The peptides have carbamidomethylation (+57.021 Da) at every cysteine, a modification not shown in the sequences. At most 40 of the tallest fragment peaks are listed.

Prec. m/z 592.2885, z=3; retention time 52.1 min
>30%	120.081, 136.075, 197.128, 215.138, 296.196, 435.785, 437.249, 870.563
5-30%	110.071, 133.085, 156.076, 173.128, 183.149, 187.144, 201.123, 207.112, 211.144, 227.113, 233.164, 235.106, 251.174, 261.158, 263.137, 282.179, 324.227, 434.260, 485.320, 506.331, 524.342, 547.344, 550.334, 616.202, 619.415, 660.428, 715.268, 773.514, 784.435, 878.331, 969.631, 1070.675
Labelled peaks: 156.08 is y1+ +H | 227.11 is y2+ +A | 437.25 is y4+ +PL | 550.33 is y5+ +L | 784.44 is y7+ +SF | 616.20 is b5+ | 715.27 is b6+ +V | 878.33 is b7+ +Y | 282.18 is internal-PLA | 324.23 is internal-LPL | 110.07 is imm(H) | 120.08 is imm(F) | 136.08 is imm(Y)
Peptide candidates:
1) M[+15.9949]THDDVYLSFLPLAH, almost certain
Modifications: oxidation on M1
Formula: C81H119N19O24S
Theoretical neutral mass: 1773.8396 Da
Precursor error: +2.3 ppm
Share of listed intensity explained: 30%
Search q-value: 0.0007
Measured neutral mass: 1773.844 Da
Peptide ends: one end was not made by the enzyme

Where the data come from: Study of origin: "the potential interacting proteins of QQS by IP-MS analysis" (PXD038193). In terms of species, the sample is from Arabidopsis thaliana. Experimental condition: material: anthers; time: flower stage 12-15; genotype: QQS overexpression (35S:QQS-Flag); extract: anti-FLAG immunoprecipitation. Peptides were produced with trypsin as the protease. Instrument: LTQ, HCD.